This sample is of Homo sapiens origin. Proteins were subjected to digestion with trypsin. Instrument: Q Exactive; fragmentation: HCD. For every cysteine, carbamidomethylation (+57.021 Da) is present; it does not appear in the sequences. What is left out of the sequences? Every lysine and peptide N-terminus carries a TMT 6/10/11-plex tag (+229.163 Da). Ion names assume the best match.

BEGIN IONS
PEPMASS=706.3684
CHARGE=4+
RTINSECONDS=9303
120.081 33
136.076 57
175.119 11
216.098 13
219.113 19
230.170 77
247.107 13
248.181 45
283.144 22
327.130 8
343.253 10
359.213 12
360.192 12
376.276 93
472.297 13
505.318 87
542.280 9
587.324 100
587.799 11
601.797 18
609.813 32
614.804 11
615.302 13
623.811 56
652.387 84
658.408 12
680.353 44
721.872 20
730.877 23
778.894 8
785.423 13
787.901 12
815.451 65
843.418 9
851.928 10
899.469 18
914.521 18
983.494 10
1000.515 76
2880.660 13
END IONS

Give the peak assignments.
m/z 376.28: y1
m/z 505.32: y2
m/z 652.39: y3
m/z 815.45: y4
m/z 914.52: y5
m/z 359.21: b1
m/z 472.30: b2
m/z 587.32: b3
m/z 785.42: b5
m/z 899.47: b6
m/z 216.10: TN internal
m/z 120.08: imm F
m/z 136.08: imm Y
m/z 230.17: intact tag

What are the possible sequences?
* ELDPTNM(+15.99)TYITNQAAVYFEK (90%)

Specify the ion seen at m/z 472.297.
Ion b2 is the peak at m/z 472.297: the first 2 residues (EL), charge 1+.

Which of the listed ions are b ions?
b1, b2, b3, b5 and b6.